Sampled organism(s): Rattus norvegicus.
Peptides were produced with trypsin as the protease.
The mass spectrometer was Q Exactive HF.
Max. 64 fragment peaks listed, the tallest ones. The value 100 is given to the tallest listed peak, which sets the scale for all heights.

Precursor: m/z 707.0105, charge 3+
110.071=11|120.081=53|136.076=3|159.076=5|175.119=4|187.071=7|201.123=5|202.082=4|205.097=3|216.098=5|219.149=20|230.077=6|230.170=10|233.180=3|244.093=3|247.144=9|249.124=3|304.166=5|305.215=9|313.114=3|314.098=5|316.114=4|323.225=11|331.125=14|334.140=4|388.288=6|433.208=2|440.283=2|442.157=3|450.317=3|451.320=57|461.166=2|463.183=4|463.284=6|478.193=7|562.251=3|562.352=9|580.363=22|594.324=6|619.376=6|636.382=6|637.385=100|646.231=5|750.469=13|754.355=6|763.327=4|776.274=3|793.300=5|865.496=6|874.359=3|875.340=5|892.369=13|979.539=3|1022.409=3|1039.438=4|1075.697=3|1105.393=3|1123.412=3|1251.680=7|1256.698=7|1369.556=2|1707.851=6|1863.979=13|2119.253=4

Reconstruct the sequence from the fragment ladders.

The precursor at m/z 707.0105 with charge 3+ has a neutral mass of 2118.010 Da.

y ions read from the C-terminal end; the starting point is water plus a proton (19.018):
y1 451.320: +432.302 = K(+304.21)
y2 580.363: +129.043 = E
y3 637.385: +57.022 = G
y4 750.469: +113.084 = L/I
y5 865.496: +115.027 = D
y6 979.539: +114.043 = N
Subtract the last y ion from the whole peptide (MH+): 1139.48 = an unassigned stretch

Here is the b series, read from the N-terminus and starting from a proton (1.007):
b2 247.144: +246.137 = a gap that fits F + V (order open)
b3 304.166: +57.022 = G
b4 433.208: +129.042 = E
b5 562.251: +129.043 = E
b7 763.327: +201.076 = a gap that fits N + S (order open)
b8 892.369: +129.042 = E
b9 1039.438: +147.069 = F
b? 1369.556: +330.118 = an unassigned stretch

Across the two ladders, b 1039.438 to the complement of y 979.539: 101.05 = T

Together the steps give [246.137]GEE[201.076]EFTNDLGEK(tmtpro), with each open stretch written as its mass. L = Leu or Ile.

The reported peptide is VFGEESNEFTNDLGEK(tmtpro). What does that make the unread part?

- VF: calculated 246.137, observed 246.137
- SN: calculated 201.075, observed 201.076
Its calculated mass is 2118.008 Da, and the precursor gives 2118.010.

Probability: 0.99
Peak labels: imm F at 120.081; internal GE-28 at 159.076; internal GE at 187.071; internal SN at 202.082; internal FG at 205.097; internal TN at 216.098; a2 at 219.149; internal ND at 230.077; internal NE at 244.093; b2 at 247.144; internal FT at 249.124; b3 at 304.166; whole tag at 305.215; internal ESN-18 at 313.114; internal GEE at 316.114; internal ESN at 331.125; internal FGE at 334.140; b4 at 433.208; y1 at 451.320; internal FGEE at 463.183; internal SNEF at 478.193; b5 at 562.251; y2-18 at 562.352; y2 at 580.363; y3-18 at 619.376; y3 at 637.385; y4 at 750.469; b7 at 763.327; y5 at 865.496; b8-18 at 874.359; b8-17 at 875.340; b8 at 892.369; y6 at 979.539; b9-17 at 1022.409; b9 at 1039.438; b12 at 1369.556